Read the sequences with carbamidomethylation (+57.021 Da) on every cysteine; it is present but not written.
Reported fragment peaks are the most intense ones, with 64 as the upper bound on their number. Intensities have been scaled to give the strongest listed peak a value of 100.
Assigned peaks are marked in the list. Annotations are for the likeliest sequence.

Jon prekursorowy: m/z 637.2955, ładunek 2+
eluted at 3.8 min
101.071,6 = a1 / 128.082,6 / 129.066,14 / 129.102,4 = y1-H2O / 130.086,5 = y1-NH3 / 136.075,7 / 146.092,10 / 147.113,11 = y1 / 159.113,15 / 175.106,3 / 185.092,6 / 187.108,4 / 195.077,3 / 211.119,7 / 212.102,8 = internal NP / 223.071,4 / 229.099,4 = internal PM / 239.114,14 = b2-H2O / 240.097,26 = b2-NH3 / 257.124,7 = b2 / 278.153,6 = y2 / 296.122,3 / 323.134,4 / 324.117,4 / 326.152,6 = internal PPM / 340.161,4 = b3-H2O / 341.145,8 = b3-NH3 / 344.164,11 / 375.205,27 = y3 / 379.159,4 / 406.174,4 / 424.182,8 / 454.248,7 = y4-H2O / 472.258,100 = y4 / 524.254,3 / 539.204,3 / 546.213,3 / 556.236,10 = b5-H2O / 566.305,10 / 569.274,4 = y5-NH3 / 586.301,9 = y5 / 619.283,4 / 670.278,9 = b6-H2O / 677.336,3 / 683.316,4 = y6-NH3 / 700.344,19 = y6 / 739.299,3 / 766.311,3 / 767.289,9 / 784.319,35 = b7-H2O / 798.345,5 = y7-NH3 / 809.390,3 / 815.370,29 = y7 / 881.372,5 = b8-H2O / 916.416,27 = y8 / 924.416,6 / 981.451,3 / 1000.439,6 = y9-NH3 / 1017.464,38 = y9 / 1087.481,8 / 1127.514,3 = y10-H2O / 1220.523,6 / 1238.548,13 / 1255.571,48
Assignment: QQTTDNNPPMK
Confidence in the match: 99%
Elemental formula: C51H84N16O20S
Theoretical neutral mass: 1272.5769 Da
Error: -0.3 ppm
Explained intensity: 65%
Bonds covered: 9 of 10
Measured neutral mass: 1272.576 Da
Order not shown by the fragments: none

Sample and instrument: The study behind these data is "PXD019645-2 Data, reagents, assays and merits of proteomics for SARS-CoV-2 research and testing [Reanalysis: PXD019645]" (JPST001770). The digesting enzyme was trypsin. Analysis was carried out on Orbitrap Fusion Lumos.